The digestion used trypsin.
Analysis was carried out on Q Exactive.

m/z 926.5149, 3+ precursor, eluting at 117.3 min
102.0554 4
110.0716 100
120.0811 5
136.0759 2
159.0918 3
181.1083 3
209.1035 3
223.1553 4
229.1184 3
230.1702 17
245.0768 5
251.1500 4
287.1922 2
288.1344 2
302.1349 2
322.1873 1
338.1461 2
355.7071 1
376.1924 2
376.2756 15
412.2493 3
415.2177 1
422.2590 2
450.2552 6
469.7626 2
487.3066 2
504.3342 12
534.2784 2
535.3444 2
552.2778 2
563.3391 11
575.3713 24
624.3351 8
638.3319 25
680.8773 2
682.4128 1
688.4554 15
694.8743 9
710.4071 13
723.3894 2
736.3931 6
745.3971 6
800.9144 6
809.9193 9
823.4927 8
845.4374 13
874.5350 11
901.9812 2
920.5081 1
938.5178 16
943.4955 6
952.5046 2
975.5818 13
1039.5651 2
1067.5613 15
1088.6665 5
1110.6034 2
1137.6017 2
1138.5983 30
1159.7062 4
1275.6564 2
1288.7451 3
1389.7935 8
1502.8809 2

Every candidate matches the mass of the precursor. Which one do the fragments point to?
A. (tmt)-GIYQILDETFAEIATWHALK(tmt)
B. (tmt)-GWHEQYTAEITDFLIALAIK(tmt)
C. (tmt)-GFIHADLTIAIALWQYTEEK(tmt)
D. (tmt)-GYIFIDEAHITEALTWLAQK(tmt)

Candidate D: (tmt)-GYIFIDEAHITEALTWLAQK(tmt). Matches (b and y ions) = 3 for A, 3 for B, 2 for C and 29 for D.

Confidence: 99%
Fragment ions: 102.0554: immonium E, 110.0716: immonium H, 120.0811: immonium F, 136.0759: immonium Y, 159.0918: immonium W, 181.1083: internal-AH-CO, 209.1035: internal-AH, 223.1553: internal-HI-CO, 229.1184: internal-ID, 230.1702: whole tag, 245.0768: internal-DE, 251.1500: internal-HI, 287.1922: b1, 288.1344: internal-TW, 302.1349: internal-TEA, 322.1873: internal-AHI, 338.1461: internal-EAH, 376.2756: y1, 415.2177: internal-ITEA, 422.2590: a2, 450.2552: b2, 487.3066: y2-NH3, 504.3342: y2, 535.3444: a3, 563.3391: b3, 575.3713: y3, 638.3319: b9^2, 682.4128: a4, 688.4554: y4, 694.8743: b10^2, 710.4071: b4, 736.3931: b11-H2O^2, 745.3971: b11^2, 800.9144: b12-H2O^2, 809.9193: b12^2, 823.4927: b5, 845.4374: b13^2, 874.5350: y5, 901.9812: b14^2, 920.5081: y14^2, 938.5178: b6, 943.4955: b15-H2O^2, 952.5046: b15^2, 975.5818: y6, 1039.5651: a7, 1067.5613: b7, 1088.6665: y7, 1110.6034: a8, 1137.6017: b18^2, 1138.5983: b8, 1159.7062: y8, 1275.6564: b9, 1288.7451: y9, 1389.7935: y10, 1502.8809: y11